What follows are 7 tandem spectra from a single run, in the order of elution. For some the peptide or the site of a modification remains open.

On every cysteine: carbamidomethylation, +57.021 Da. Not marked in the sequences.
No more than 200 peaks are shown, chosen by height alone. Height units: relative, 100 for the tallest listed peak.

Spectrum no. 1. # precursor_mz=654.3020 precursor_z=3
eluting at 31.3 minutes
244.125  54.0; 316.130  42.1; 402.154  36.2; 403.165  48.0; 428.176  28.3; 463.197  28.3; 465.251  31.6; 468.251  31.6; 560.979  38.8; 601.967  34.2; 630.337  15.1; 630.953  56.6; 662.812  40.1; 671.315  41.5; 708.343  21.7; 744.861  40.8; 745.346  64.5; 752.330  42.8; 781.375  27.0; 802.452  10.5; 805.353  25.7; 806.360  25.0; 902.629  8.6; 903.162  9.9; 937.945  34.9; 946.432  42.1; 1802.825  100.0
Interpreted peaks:
y13^2 671.315
y14^2 744.861
y18 1802.825
b5 402.154
y2-NH3 244.125
y13-NH3^2 662.812
int AFFV 465.251
Best hit: ASGGEAFFVKGDSSSASDNK
Conf.: 0.60

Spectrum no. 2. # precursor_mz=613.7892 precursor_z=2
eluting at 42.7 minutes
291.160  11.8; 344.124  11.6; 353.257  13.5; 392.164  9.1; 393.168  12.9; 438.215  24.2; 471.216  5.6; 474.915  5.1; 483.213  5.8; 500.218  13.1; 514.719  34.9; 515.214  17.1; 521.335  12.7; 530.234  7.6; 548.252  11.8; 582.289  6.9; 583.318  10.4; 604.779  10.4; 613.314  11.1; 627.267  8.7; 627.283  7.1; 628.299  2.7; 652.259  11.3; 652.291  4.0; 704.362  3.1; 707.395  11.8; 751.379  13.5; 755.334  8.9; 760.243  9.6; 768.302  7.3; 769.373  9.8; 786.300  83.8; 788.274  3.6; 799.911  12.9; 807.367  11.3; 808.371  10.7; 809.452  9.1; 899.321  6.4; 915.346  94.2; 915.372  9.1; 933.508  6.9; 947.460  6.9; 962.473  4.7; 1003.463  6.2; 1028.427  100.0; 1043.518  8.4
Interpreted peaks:
y3 392.164
y6 786.300
y7 915.346
y8 1028.427
y8^2 514.719
y6-H2O 768.302
precursor-H2O^2 604.779
Best hit: VVLECSFCGR
Conf.: 0.90

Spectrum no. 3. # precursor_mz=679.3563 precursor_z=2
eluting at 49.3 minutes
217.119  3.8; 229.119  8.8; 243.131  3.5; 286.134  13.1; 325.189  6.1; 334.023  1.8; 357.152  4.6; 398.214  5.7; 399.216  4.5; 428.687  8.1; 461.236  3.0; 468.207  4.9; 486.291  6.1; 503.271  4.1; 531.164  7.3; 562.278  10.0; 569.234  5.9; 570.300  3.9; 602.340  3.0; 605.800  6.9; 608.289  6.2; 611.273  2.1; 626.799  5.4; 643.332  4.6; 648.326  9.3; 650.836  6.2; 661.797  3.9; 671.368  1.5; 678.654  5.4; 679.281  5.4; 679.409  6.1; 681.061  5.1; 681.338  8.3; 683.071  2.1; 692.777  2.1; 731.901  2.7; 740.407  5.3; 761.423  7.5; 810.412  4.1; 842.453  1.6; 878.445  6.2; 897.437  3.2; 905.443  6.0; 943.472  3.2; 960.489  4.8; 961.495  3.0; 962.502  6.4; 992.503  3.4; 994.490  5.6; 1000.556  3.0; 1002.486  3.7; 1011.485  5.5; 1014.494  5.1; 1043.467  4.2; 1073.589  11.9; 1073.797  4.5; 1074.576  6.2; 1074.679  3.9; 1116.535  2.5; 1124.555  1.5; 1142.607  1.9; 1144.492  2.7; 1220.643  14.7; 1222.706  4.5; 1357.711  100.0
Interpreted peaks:
y9 960.489
y10 1073.589
y11 1220.643
b3 398.214
b8 897.437
b9 1011.485
b10 1124.555
y2-NH3 217.119
y9-NH3 943.472
y9+i 961.495
Best hit: HFIAEGIENISK
Conf.: 0.90

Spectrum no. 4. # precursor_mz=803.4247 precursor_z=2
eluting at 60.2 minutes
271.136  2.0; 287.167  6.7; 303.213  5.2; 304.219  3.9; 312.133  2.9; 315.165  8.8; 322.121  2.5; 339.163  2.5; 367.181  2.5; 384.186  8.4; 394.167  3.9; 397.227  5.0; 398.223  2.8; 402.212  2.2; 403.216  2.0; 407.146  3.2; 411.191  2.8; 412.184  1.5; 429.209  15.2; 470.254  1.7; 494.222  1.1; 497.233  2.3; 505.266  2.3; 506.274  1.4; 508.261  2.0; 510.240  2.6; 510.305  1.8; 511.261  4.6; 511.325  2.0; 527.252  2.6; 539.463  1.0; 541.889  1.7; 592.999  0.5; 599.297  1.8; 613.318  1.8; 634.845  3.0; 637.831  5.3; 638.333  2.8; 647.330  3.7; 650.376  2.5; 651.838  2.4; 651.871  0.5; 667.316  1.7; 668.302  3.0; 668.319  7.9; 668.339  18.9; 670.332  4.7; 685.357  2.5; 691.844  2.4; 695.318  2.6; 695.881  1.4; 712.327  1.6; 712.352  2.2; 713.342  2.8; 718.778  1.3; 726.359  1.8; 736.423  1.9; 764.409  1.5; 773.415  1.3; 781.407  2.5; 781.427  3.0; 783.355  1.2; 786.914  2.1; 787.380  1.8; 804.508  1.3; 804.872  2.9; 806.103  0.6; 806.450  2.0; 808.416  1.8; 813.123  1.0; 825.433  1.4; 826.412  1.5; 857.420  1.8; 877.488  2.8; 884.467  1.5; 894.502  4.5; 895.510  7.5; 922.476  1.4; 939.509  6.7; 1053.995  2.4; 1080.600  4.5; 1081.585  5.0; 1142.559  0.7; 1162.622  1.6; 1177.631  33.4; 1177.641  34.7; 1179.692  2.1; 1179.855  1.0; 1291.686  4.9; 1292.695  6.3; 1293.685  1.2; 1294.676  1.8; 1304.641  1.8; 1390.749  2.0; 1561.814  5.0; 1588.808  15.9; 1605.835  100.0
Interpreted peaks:
y2 303.213
y4 505.266
y5 668.339
y6 781.427
y7 894.502
y8 1080.600
y9 1177.641
y10 1291.686
y11 1390.749
y11^2 695.881
b4 315.165
b5 429.209
b7 712.352
b8 825.433
y6-NH3 764.409
y7-NH3 877.488
y10-NH3^2 637.831
b5-H2O 411.191
b5-NH3 412.184
b6-H2O 508.261
b7-NH3 695.318
b8-NH3 808.416
precursor 1605.835
int PWL 397.227
y4+i 506.274
y10-NH3^2+i 638.333
y10+i 1292.695
Best hit: GSAVNPWLIYSDKR
Conf.: 0.99

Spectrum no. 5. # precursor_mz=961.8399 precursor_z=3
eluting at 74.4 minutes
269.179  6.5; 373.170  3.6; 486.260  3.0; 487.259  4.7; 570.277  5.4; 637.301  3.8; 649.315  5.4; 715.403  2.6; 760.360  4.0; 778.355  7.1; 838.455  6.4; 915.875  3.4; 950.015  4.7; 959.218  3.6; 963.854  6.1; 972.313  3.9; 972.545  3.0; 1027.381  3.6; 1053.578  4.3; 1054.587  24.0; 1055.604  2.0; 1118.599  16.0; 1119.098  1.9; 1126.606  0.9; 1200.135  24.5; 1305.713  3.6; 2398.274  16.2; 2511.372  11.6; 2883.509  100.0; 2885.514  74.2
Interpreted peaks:
y19^2 1053.578
y21 2398.274
y22 2511.372
y23^2 1305.713
b4 373.170
b5 486.260
b6 649.315
b7 778.355
b7-H2O 760.360
precursor 2883.509
Best hit: SGEVIYEPIPESHDVLNKDIAFAVIK
Conf.: 0.60

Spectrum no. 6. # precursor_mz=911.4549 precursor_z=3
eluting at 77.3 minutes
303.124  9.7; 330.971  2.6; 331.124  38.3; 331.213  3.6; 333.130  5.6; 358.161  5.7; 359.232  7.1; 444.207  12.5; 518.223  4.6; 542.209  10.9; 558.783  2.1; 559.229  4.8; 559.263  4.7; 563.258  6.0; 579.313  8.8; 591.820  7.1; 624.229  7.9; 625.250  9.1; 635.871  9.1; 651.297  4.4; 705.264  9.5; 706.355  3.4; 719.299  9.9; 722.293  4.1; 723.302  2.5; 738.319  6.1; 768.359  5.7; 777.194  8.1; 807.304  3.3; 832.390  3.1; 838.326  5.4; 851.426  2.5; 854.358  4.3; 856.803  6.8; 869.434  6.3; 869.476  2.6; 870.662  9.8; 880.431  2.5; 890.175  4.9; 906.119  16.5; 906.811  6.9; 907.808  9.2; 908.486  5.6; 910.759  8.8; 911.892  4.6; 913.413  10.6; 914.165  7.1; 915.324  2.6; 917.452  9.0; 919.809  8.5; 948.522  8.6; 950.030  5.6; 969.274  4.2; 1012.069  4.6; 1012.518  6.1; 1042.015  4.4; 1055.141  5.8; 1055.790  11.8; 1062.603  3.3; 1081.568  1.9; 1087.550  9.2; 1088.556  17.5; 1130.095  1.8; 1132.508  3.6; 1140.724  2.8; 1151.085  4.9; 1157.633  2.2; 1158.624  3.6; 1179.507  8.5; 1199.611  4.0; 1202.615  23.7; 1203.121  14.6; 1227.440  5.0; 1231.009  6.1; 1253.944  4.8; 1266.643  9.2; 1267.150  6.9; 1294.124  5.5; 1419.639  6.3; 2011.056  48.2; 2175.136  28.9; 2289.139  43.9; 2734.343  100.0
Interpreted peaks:
y10 1157.633
y10^2 579.313
y11^2 635.871
y16^2 948.522
y17 2011.056
y18^2 1087.550
y19 2289.139
b3 331.124
b4 444.207
b5 559.229
b6 722.293
b5-NH3 542.209
b6-NH3 705.264
a3 303.124
int ELD 358.161
b6+i 723.302
Best hit: SNELDYDTFYLTLPQHSAYTILK
Conf.: 0.90

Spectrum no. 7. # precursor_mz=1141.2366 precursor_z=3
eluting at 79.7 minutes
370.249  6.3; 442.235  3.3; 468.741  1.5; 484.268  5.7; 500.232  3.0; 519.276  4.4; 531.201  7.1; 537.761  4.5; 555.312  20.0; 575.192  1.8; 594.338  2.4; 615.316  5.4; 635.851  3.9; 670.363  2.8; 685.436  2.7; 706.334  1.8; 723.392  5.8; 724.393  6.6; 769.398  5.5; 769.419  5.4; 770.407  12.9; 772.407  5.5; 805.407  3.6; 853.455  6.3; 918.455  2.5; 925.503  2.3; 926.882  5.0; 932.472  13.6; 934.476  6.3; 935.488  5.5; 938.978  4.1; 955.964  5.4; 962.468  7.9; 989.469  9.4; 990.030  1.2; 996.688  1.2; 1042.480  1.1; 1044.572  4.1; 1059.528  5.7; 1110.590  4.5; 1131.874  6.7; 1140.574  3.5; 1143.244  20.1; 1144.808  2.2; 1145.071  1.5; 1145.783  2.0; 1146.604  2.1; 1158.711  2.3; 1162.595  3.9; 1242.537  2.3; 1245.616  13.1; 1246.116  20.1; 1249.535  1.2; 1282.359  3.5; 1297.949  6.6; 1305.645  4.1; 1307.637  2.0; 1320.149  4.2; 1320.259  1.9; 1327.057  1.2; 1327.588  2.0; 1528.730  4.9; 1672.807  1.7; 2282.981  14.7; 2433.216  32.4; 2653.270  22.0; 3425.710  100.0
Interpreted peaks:
y5 519.276
y19^2 1059.528
y22 2433.216
y23^2 1245.616
y24 2653.270
b5 484.268
b6 555.312
b8 769.419
b9 932.472
y23^2+i 1246.116
Best hit: VGVLDADVYGPSMPIMFDVENEKPVSITVDGK
Conf.: 0.60

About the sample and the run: The sample is from Flavobacterium johnsoniae. Experimental condition: medium: CYE medium. Cleaved with trypsin. Instrument: timsTOF Pro.